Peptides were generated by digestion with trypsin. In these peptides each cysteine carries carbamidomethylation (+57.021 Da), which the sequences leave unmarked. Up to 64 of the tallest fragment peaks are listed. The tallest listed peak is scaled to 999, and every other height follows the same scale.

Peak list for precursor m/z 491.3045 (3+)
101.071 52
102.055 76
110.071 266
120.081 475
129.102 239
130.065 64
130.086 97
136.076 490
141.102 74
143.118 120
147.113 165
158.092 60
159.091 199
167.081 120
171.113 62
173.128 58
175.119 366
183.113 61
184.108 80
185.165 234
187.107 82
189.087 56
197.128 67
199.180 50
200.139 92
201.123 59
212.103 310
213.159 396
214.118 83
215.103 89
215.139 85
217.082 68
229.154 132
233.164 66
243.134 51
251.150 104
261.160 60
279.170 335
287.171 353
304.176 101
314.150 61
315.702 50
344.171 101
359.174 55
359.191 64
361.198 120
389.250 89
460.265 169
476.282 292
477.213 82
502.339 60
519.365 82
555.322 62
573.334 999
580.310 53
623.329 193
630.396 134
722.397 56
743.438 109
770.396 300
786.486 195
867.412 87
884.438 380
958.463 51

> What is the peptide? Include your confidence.
- KLLFQVGIPSTIR, 99%

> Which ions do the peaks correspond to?
Imm-Q 101.071; Imm-F 120.081; y1-NH3 158.092; y1 175.119; y5^2 287.171; b5^2 315.702; y3 389.250; y4 476.282; b4 502.339; y5-H2O 555.322; y5 573.334; b5 630.396; y7 743.438; b7 786.486

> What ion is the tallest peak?
The annotation at m/z 573.334 is y5, which stands for the last 5 residues (PSTIR), charge 1+.

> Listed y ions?
y1, y3, y4, y5 and y7.

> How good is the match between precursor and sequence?
The m/z should be 491.3047 in theory, so the error is -0.4 ppm.